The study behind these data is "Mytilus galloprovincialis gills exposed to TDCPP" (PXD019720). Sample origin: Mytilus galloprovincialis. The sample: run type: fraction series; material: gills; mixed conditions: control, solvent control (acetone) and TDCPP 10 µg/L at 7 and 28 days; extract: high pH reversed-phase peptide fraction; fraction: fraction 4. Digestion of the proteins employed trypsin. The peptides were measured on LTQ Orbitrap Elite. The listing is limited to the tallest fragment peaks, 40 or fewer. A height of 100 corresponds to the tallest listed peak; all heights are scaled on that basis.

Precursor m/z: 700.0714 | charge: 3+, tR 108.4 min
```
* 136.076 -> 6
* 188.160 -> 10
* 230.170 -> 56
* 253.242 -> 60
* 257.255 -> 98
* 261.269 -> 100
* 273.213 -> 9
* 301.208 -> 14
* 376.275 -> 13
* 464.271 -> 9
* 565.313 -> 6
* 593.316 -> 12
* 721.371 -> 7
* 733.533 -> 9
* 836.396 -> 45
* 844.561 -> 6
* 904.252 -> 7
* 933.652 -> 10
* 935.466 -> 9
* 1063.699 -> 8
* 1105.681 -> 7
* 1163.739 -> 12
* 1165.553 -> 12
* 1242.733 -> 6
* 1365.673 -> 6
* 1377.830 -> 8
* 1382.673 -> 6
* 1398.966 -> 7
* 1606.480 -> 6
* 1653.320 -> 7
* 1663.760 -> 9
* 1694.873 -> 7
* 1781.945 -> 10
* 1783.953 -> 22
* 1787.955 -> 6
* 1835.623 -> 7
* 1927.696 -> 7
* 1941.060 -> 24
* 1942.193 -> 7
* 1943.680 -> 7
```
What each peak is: cleaved tag 230.17; b5 836.40; b1 301.21; y1 376.28; y6 1163.74; b8 1165.55; b3 593.32; y4 933.65; b2 464.27; b6 935.47; a1 273.21; y2 733.53; y8 1377.83; b4 721.37; immonium Y 136.08; b10 1365.67; a3 565.31
Rank 1: [TMT6plex]-AYEQDVTESLK[TMT6plex]K[TMT6plex]
Confidence: very strong
Not ruled out: none
Modifications: a TMT 6/10/11-plex tag on the N-terminus, a TMT 6/10/11-plex tag on K11 and a TMT 6/10/11-plex tag on K12; Cleavages seen: 9 of 11; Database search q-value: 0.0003; Order taken from the database: T7-E8, S9-L10